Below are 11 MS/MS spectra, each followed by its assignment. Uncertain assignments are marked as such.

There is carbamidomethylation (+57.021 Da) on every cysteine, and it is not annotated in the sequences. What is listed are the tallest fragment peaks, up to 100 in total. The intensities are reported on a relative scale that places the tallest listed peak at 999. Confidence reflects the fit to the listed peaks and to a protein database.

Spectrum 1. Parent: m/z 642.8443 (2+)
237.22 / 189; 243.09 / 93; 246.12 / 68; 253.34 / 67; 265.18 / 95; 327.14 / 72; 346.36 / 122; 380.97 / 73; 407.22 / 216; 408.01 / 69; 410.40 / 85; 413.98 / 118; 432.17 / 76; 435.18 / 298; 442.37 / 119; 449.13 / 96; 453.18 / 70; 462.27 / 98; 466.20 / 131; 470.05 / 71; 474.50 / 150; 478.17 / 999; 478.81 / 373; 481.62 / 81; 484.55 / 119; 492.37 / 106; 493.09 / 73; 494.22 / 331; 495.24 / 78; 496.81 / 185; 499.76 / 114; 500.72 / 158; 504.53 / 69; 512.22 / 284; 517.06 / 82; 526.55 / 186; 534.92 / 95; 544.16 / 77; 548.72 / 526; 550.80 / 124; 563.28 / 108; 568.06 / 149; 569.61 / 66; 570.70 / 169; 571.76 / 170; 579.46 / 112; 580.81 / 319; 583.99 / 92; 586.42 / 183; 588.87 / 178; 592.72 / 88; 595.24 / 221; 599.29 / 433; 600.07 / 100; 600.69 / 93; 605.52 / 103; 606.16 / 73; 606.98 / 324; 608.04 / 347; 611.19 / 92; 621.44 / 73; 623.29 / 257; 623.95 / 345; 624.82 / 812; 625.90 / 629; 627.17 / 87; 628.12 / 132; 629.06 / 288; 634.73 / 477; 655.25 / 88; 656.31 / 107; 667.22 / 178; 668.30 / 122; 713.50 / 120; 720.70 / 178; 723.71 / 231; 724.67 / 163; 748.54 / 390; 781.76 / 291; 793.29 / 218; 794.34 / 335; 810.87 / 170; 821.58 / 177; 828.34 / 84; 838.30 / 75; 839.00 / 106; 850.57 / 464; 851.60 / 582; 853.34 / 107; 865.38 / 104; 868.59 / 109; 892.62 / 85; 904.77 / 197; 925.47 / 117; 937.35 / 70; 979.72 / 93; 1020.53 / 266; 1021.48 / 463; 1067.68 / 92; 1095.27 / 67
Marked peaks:
- y_4, 462.27
- y_7 +PYA, 793.29
- y_8 +G, 850.57
- y_10 +GL, 1020.53
- b_2 +TY, 265.18
- b_4 +GL, 435.18
- b_5 +G, 492.37
- y_2-NH3, 243.09
- a_2, 237.22
- a_4, 407.22
- precursor-NH3++, 634.73
Top hit: TYGLGPYATTIK
P(correct): 35%

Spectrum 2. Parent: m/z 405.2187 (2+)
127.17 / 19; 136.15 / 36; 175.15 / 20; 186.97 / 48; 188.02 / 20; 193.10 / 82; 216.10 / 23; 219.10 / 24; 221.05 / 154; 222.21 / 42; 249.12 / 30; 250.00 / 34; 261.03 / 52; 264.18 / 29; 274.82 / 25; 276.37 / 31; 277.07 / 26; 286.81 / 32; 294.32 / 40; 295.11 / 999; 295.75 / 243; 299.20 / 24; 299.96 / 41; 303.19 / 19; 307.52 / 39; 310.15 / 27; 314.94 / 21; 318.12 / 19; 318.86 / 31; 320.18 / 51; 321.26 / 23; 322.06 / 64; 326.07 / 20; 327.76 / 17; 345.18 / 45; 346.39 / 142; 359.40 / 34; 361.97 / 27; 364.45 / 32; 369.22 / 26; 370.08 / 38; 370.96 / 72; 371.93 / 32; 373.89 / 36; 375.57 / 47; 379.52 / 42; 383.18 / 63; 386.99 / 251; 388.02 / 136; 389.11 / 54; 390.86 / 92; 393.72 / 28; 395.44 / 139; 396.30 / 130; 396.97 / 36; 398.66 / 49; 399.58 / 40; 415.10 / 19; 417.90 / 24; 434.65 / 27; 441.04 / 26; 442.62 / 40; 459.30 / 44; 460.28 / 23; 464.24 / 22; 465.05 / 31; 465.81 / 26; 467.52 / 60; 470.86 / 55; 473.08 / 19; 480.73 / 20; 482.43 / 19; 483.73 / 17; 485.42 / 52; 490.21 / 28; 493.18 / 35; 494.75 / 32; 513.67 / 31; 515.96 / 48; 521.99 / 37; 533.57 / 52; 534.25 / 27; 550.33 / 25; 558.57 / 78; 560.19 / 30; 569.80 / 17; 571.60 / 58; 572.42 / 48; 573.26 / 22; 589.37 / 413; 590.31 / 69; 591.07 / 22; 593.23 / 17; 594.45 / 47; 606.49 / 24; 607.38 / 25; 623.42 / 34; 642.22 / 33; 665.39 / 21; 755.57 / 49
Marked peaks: -
Top hit: unknown

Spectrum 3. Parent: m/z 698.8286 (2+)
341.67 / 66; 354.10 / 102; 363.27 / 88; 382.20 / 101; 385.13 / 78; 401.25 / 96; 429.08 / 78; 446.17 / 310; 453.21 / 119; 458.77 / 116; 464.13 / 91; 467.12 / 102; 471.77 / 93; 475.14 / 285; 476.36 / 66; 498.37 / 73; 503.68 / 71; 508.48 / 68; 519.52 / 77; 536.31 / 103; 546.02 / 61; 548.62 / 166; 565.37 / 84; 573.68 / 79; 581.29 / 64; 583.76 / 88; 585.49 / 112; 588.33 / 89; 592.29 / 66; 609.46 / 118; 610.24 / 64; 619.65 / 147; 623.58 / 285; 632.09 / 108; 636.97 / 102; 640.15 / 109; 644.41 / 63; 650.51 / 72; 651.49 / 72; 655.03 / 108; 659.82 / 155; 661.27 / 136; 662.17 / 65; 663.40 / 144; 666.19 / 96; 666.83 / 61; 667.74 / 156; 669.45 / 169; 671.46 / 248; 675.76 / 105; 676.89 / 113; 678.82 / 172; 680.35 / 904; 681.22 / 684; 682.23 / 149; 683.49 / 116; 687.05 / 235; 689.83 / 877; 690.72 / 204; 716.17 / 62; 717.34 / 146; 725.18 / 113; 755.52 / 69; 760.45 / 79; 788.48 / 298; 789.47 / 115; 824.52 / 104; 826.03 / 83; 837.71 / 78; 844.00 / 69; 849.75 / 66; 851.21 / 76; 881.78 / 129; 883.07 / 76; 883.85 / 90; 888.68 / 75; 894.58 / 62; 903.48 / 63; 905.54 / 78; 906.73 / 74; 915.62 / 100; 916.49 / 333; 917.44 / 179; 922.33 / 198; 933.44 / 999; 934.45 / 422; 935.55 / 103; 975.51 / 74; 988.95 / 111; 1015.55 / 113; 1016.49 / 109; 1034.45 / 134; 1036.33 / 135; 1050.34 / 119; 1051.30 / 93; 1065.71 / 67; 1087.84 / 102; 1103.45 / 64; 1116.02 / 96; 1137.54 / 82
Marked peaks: -
Top hit: no reliable match

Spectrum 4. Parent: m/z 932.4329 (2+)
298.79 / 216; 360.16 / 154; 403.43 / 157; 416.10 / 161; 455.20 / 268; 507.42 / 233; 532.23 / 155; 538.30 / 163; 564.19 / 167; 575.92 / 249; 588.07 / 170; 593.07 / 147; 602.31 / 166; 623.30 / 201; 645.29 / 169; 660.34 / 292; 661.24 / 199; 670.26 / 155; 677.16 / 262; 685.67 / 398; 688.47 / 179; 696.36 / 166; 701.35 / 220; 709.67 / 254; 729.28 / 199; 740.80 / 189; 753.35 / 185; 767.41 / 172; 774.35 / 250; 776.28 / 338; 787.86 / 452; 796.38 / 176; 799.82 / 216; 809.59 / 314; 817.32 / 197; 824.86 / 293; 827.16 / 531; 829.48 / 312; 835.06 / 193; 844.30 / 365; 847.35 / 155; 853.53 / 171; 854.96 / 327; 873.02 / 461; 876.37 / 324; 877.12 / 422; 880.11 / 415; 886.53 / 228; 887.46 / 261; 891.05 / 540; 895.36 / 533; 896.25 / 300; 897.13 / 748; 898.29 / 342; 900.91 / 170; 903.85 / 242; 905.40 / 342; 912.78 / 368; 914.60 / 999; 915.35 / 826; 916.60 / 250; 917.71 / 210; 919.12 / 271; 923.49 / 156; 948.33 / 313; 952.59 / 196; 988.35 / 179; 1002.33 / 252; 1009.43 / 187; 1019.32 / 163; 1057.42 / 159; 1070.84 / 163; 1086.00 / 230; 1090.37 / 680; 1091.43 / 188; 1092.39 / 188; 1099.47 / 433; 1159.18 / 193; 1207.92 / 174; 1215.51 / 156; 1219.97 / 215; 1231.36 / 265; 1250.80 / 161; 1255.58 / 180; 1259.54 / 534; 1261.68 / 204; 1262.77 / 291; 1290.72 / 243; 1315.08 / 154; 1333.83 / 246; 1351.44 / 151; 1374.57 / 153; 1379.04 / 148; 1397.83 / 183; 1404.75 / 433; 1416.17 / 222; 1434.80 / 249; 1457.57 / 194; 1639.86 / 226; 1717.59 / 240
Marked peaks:
- y_3 +QQK, 403.43
- y_4 +E, 532.23
- y_5 +L, 645.29
- y_6 +E, 774.35
- y_8 +AA, 916.60
- y_15++, 787.86
- b_5, 564.19
- b_9, 948.33
- b_10 +A, 1019.32
- b_11 +A, 1090.37
- b_16, 1717.59
- b_8-H2O, 817.32
- precursor-H2O++, 923.49
- b_11 isotope, 1091.43
Top hit: [Acetyl]-M[Oxidation]TADSAAELAAELEQQK
P(correct): 55%

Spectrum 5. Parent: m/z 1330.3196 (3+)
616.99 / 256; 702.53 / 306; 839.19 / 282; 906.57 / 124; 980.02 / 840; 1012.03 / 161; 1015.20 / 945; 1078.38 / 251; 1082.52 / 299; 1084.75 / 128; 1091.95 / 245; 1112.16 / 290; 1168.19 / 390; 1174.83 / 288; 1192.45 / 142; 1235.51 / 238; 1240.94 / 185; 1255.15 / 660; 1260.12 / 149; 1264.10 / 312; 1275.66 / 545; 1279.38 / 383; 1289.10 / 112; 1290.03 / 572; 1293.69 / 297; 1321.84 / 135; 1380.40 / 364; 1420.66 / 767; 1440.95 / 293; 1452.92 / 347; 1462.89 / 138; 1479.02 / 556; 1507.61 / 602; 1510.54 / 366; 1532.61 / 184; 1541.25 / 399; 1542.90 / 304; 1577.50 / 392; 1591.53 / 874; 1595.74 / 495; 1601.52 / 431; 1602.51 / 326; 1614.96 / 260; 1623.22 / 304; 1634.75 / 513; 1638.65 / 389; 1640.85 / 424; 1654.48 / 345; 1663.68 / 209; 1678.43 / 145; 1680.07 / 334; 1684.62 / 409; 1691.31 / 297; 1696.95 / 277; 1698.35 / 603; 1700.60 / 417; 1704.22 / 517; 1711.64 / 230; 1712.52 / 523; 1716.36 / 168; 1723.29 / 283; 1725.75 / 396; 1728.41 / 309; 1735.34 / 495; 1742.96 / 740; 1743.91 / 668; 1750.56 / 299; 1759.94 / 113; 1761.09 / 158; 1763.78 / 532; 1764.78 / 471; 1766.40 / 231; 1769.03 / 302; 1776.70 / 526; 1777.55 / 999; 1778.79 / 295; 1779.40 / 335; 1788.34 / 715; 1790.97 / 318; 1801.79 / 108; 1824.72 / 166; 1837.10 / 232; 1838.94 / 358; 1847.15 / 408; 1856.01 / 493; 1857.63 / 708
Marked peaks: -
Top hit: unidentified

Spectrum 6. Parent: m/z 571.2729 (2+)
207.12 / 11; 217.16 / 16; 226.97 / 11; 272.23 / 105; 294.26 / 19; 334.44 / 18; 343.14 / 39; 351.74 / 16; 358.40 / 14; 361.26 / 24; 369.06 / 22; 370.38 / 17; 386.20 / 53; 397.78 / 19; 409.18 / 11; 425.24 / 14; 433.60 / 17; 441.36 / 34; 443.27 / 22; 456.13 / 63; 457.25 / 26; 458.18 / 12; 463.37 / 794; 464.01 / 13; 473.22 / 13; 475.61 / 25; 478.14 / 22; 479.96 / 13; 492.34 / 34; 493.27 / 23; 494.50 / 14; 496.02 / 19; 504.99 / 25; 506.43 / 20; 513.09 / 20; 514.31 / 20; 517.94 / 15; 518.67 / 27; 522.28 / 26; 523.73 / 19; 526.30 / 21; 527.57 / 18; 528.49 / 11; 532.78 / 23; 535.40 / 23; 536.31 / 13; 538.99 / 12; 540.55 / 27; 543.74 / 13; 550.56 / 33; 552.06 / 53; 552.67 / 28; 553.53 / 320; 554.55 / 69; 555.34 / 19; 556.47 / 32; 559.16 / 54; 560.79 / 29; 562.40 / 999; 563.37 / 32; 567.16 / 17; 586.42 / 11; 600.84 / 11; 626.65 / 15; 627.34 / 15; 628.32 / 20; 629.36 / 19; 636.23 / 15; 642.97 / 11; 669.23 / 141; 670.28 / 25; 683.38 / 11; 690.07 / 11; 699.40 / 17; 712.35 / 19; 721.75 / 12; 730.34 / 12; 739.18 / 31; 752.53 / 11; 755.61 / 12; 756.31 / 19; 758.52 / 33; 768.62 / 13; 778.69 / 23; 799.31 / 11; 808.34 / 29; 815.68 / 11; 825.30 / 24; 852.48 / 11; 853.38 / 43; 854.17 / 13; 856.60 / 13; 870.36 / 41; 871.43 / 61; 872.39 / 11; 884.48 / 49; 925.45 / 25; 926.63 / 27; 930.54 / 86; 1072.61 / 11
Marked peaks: -
Top hit: unidentified

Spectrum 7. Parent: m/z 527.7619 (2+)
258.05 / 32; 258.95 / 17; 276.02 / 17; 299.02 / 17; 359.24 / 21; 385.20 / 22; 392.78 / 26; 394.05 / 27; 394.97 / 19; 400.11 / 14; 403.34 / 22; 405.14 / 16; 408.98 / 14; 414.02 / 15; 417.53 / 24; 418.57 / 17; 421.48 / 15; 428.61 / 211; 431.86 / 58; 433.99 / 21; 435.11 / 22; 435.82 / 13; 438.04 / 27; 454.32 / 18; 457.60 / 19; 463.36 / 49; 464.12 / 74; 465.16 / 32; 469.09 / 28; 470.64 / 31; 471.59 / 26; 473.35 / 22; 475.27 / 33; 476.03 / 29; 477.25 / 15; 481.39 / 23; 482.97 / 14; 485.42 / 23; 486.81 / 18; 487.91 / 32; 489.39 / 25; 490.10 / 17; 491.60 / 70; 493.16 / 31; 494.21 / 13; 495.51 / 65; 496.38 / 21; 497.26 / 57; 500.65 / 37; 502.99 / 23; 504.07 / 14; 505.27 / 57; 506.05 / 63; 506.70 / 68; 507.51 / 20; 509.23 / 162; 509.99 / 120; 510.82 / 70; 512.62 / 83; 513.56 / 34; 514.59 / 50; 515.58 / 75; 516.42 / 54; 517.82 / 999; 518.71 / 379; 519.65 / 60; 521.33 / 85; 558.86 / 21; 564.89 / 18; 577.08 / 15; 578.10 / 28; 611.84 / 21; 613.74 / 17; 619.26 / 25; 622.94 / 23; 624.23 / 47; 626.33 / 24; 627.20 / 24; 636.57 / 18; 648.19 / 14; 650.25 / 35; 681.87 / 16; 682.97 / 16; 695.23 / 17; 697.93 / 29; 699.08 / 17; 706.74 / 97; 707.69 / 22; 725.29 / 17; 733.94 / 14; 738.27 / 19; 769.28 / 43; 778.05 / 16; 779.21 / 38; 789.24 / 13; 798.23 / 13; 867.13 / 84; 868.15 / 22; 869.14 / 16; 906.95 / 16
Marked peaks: -
Top hit: unassigned

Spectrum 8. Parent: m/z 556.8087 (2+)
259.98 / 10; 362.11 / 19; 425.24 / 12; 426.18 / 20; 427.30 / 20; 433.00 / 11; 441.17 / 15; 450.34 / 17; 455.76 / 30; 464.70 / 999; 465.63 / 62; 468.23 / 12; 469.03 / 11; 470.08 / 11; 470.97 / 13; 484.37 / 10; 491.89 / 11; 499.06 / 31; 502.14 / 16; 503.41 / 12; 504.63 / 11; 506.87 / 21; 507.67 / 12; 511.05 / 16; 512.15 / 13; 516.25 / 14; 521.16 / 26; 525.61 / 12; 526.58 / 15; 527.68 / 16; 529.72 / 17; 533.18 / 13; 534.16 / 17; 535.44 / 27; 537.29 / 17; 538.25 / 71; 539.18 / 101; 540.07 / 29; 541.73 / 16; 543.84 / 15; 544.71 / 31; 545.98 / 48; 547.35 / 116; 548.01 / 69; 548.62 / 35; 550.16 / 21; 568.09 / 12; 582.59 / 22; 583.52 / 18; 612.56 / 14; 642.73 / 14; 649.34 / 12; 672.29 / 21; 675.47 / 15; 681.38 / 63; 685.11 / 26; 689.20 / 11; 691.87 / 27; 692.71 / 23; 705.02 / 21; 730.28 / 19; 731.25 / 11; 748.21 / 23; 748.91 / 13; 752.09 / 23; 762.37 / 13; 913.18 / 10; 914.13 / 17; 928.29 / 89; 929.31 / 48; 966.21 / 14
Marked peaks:
- y_8, 928.29
- y_8++, 464.70
- precursor-H2O++, 547.35
- y_8 isotope, 929.31
Top hit: AIPTFEAHVK
P(correct): 40%

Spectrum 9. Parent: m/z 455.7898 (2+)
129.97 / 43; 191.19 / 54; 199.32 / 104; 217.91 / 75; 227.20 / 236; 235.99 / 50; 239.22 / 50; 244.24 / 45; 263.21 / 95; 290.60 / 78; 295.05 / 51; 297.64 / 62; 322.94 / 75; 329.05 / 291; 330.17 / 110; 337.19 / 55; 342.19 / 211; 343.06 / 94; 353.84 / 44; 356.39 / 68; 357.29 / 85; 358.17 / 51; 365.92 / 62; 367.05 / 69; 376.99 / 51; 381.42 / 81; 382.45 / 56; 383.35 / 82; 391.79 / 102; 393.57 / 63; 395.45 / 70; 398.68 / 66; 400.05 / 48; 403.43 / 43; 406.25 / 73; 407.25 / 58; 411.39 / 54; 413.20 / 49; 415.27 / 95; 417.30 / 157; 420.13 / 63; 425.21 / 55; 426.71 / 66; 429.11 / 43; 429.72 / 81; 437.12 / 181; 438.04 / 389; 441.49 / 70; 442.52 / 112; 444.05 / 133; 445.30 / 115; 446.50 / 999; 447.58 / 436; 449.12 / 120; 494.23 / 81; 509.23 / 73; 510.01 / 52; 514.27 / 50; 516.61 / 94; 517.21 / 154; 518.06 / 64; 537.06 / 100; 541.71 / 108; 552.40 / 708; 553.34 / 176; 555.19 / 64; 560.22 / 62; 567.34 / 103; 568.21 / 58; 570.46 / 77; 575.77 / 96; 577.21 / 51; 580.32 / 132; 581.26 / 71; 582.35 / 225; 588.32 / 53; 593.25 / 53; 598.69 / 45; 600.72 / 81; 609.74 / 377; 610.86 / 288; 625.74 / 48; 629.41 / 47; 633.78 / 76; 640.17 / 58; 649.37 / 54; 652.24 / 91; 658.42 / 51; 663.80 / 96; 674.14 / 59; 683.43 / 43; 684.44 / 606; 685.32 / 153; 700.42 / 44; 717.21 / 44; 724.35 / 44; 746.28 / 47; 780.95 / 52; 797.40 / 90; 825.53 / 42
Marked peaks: -
Top hit: no confident match

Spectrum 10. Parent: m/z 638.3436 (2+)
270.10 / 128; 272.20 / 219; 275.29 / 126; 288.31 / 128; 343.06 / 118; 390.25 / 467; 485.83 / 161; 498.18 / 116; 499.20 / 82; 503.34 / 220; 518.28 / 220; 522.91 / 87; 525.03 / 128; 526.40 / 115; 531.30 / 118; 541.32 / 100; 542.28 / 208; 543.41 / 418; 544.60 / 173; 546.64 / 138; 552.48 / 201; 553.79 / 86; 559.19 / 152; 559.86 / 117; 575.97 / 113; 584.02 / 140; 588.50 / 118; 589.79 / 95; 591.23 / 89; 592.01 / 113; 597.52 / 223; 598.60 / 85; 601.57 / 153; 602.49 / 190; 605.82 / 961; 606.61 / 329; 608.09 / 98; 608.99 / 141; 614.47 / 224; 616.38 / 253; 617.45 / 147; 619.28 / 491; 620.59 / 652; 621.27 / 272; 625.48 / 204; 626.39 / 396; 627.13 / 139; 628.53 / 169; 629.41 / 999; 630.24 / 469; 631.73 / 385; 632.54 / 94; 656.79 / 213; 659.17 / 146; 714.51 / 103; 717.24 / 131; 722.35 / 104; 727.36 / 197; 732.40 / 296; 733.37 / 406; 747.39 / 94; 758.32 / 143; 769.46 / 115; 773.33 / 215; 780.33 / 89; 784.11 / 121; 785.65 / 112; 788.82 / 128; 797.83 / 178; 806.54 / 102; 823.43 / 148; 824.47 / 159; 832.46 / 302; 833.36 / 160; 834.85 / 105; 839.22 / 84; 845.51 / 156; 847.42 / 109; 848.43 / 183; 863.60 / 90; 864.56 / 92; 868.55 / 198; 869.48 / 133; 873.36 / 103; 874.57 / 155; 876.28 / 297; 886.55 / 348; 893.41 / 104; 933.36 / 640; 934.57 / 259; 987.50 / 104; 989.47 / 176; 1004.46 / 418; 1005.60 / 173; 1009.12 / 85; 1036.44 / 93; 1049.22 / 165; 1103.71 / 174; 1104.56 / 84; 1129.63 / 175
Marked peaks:
- y_2 +PR, 272.20
- y_5 +GIT, 543.41
- y_8 +KTN, 886.55
- b_3 +FQN, 390.25
- b_4 +K, 518.28
- b_5 +T, 619.28
- b_6 +N, 733.37
- b_9 +GIT, 1004.46
- y_8-H2O, 868.55
- b_7-NH3, 773.33
- b_9-NH3, 987.50
- precursor-H2O++, 629.41
- y_5 isotope, 544.60
- b_9 isotope, 1005.60
Top hit: FQNKTNGITPR
P(correct): 35%

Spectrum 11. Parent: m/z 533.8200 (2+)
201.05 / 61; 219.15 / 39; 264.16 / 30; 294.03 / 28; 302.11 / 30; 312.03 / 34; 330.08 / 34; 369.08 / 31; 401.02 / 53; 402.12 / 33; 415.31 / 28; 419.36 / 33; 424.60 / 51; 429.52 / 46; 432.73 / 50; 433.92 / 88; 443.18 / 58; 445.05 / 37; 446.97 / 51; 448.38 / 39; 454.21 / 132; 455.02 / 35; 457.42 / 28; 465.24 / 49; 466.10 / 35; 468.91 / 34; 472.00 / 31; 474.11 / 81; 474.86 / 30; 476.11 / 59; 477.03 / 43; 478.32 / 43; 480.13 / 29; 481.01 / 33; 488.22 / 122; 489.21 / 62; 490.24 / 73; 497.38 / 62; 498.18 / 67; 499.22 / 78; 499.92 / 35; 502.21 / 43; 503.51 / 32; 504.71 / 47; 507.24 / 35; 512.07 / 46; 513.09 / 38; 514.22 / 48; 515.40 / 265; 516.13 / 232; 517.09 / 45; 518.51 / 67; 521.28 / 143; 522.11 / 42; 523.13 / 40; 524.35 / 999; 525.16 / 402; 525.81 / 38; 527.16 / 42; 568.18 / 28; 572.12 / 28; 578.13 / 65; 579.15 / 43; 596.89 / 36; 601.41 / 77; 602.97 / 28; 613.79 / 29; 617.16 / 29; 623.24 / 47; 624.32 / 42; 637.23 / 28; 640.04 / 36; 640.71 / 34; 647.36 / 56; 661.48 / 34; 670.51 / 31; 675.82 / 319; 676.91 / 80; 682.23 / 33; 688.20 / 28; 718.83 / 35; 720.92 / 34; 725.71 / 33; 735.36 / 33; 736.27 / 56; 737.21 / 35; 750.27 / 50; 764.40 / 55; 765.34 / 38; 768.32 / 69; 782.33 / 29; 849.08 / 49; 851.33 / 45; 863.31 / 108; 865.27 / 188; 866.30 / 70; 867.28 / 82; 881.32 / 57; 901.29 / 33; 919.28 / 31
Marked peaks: -
Top hit: no peptide assigned

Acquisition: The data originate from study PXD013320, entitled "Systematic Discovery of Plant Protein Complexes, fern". The sample was obtained from Ceratopteris richardii. The protein sample was treated with trypsin for digestion. Data were collected on Orbitrap Fusion. Low-resolution MS/MS; allow 0.5 m/z on fragment masses.